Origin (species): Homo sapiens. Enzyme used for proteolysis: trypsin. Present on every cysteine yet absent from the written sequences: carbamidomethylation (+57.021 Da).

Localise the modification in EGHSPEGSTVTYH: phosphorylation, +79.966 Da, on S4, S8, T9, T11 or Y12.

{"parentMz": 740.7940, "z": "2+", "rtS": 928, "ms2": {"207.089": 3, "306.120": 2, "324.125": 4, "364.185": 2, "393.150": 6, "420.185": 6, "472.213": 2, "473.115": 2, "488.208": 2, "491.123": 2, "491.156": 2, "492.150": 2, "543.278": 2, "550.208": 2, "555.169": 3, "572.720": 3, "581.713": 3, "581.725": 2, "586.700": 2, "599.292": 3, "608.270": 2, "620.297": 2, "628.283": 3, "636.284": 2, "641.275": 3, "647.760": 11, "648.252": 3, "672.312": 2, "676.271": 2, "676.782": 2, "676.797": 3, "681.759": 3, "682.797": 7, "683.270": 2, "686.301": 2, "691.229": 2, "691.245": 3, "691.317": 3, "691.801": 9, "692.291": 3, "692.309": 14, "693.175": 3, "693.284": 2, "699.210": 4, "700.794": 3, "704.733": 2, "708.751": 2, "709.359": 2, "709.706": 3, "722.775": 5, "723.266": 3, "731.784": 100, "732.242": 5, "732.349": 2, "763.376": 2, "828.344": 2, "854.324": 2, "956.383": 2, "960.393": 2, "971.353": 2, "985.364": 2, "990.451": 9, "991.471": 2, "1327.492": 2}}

The modification lies on S4, hence EGHS(ph)PEGSTVTYH. Evidence: b4 at 491.123 and y9 at 990.451. Fits S4. Does not fit S8. On the basis of b4 at 491.123, y5 at 620.297 and y9 at 990.451, the site that fits is S4, not T9. ion(s): y3 at 420.185, b4 at 491.123 and y9 at 990.451 | fits: S4 | does not fit: T11.

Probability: 99%
Fragment ions:
b3-H2O	306.120
b3	324.125
int(VTY)	364.185
b4-H3PO4	393.150
y3	420.185
b4-H2O	473.115
b4	491.123
b11-H2O(2+)	572.720
b11(2+)	581.725
y5	620.297
y11(2+)	647.760
y12(2+)	676.271
prec-H3PO4(2+)	691.801
prec-H3PO4(2+) 13C	692.309
b6-H2O	699.210
prec-H2O(2+)	731.784
y9	990.451